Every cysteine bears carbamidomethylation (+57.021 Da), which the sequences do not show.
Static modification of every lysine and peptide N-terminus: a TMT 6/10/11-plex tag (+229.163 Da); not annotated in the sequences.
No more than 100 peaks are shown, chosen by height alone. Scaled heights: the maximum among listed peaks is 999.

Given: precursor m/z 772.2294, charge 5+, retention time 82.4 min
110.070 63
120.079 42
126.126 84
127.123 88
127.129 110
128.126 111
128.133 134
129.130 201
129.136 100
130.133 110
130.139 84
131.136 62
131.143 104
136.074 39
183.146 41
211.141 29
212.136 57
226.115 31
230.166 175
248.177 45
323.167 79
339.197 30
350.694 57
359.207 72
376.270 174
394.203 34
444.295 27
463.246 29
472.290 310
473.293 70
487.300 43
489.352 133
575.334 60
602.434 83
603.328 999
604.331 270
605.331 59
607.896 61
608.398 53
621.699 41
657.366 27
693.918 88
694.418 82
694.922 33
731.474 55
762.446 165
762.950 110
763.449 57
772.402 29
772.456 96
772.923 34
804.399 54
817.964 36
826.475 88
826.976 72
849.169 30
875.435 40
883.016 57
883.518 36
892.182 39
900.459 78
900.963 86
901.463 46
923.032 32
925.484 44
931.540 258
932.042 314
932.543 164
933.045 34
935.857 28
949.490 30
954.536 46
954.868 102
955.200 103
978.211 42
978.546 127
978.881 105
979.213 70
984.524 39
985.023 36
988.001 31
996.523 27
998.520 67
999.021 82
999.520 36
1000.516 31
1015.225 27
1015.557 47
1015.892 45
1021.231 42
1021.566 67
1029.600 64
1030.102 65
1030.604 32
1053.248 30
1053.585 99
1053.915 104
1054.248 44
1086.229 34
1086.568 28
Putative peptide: ELMPPQAGMEKEPVPLQHGDRITIEILK - secure, 99%
Monoisotopic mass: 3856.1563 Da
Precursor mass error: -11.8 ppm
Matched intensity: 86%
Backbone bonds with an ion: 17 of 27
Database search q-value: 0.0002
Protein's organism: Mus musculus
Precursor neutral mass: 3856.111 Da
Interpreted peaks: 110.070 -> imm H | 126.126 -> reporter ion | 127.123 -> reporter ion | 127.129 -> reporter ion | 128.126 -> reporter ion | 128.133 -> reporter ion | 129.130 -> reporter ion | 129.136 -> reporter ion | 130.133 -> reporter ion | 130.139 -> reporter ion | 131.136 -> reporter ion | 131.143 -> reporter ion | 183.146 -> PL-CO internal | 211.141 -> PL internal | 226.115 -> PQ internal | 230.166 -> intact tag | 323.167 -> PPQ internal | 339.197 -> PLQ internal | 359.207 -> b1 | 376.270 -> y1 | 394.203 -> PPQA internal | 444.295 -> a2 | 472.290 -> b2 | 473.293 -> b2 isotope | 487.300 -> EK internal | 489.352 -> y2 | 575.334 -> a3 | 602.434 -> y3 | 603.328 -> b3 | 604.331 -> b3 isotope | 605.331 -> b3 2nd isotope | 607.896 -> y8++ | 608.398 -> y8++ isotope | 693.918 -> y10++ | 694.418 -> y10++ isotope | 694.922 -> y10++ 2nd isotope | 731.474 -> y4 | 762.446 -> y11++ | 762.950 -> y11++ isotope | 763.449 -> y11++ 2nd isotope | 817.964 -> y12-NH3++ | 826.475 -> y12++ | 826.976 -> y12++ isotope | 883.016 -> y13++ | 883.518 -> y13++ isotope | 900.459 -> b12++ | 900.963 -> b12++ isotope | 901.463 -> b12++ 2nd isotope | 923.032 -> y14-NH3++ | 925.484 -> b6 | 931.540 -> y14++ | 932.042 -> y14++ isotope | 932.543 -> y14++ 2nd isotope | 933.045 -> y14++ 3rd isotope | 954.536 -> y21+++ | 954.868 -> y21+++ isotope | 955.200 -> y21+++ 2nd isotope | 978.211 -> y22+++ | 978.546 -> y22+++ isotope | 978.881 -> y22+++ 2nd isotope | 979.213 -> y22+++ 3rd isotope | 996.523 -> b7 | 998.520 -> b14++ | 999.021 -> b14++ isotope | 999.520 -> b14++ 2nd isotope | 1029.600 -> y16++ | 1030.102 -> y16++ isotope | 1030.604 -> y16++ 2nd isotope | 1053.248 -> y24+++ | 1053.585 -> y24+++ isotope | 1053.915 -> y24+++ 2nd isotope | 1054.248 -> y24+++ 3rd isotope

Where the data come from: Taxonomy: Mus musculus. Proteins were subjected to digestion with trypsin. Measured on Orbitrap Exploris 240 (HCD).